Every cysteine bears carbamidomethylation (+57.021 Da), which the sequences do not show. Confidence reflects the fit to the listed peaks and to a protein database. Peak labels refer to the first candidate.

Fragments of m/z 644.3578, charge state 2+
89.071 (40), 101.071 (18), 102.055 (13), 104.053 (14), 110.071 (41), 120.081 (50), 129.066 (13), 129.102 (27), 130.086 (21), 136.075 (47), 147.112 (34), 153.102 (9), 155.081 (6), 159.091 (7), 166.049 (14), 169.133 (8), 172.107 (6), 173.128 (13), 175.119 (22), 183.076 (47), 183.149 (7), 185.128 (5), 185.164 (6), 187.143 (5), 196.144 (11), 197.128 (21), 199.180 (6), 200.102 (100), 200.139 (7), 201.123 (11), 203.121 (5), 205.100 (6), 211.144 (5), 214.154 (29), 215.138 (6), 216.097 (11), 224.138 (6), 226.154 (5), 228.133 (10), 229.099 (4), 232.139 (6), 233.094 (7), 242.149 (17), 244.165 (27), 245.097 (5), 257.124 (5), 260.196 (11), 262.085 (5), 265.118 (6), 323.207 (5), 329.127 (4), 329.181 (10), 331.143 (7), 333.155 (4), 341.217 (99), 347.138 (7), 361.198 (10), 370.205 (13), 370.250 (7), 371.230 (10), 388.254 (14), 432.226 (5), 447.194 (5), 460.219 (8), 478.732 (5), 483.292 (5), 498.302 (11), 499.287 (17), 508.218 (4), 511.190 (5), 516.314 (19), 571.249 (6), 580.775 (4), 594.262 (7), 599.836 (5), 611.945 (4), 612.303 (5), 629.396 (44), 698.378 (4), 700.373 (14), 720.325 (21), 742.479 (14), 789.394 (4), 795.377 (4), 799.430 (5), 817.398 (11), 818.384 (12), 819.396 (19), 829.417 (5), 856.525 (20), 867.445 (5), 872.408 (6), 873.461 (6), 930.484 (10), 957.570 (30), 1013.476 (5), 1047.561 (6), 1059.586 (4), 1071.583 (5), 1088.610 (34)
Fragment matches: 147.112 is y1 +K, 260.196 is y2 +I, 388.254 is y3 +Q, 516.314 is y4 +Q, 629.396 is y5 +L, 742.479 is y6 +I, 856.525 is y7 +N, 957.570 is y8 +T, 1088.610 is y9 +M, 200.102 is b2 +AQ, 331.143 is b3 +M, 129.102 is y1-H2O, 130.086 is y1-NH3, 371.230 is y3-NH3, 498.302 is y4-H2O, 499.287 is y4-NH3, 1071.583 is y9-NH3, 599.836 is y10-H2O^2+, 183.076 is b2-NH3, 172.107 is a2, 329.127 is int(MTN-H2O), 329.181 is int(TNI), 341.217 is int(NIL), 347.138 is int(MTN), 370.205 is int(LQQ), 460.219 is int(MTNI), 483.292 is int(ILQQ), 101.071 is immonium Q, 104.053 is immonium M
Plausible peptides:
1. AQMTNILQQIK, probability 0.99
Matched intensity: 47%
Bond coverage: 9 of 10
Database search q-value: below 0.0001
Source protein: RING finger protein 214 (Rnf214, Q8BFU3)
Organism: Mus musculus
Order not fixed by the main ion series: A1-Q2

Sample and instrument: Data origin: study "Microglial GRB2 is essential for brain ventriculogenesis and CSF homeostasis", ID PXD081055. organism=Mus musculus. Sample conditions: material: whole brain; genotype: microglia-specific Grb2 knockout (Cx3cr1-Cre Grb2 fl/fl); health: hydrocephalus. Protein cleavage by trypsin. Spectra were acquired by HCD fragmentation; the instrument was Q Exactive Plus.